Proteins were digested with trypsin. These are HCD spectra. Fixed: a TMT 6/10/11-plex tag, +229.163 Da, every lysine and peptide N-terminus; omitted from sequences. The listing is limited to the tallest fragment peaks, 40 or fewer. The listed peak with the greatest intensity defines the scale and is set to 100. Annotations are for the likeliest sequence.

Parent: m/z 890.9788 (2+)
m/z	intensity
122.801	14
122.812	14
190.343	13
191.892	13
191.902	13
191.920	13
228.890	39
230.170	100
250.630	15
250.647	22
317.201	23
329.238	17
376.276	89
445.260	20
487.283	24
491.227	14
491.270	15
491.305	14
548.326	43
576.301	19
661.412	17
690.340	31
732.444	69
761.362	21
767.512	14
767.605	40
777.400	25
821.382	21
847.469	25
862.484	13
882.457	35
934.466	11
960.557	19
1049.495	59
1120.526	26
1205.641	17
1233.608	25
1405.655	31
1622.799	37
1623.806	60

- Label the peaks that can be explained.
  [(376.28, "y1 +K"), (491.31, "y2 +D"), (548.33, "y3 +G"), (661.41, "y4 +I"), (732.44, "y5 +A"), (847.47, "y6 +D"), (960.56, "y7 +L"), (1205.64, "y9 +NM"), (317.20, "b1 +S"), (445.26, "b2 +Q"), (576.30, "b3 +M"), (690.34, "b4 +N"), (821.38, "b5 +M"), (934.47, "b6 +L"), (1049.50, "b7 +D"), (1120.53, "b8 +A"), (1233.61, "b9 +I"), (1405.66, "b11 +GD"), (882.46, "parent-NH3^2"), (230.17, "intact tag")]

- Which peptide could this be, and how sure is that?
  SQMNMLDAIGDK
How sure: probable, 90%

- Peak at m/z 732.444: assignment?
  m/z: 732.444 | Ion: y5 | Description: the last 5 residues (AIGDK), charge 1+

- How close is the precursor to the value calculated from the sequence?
  The error is +9.3 ppm, given a calculated m/z of 890.9705.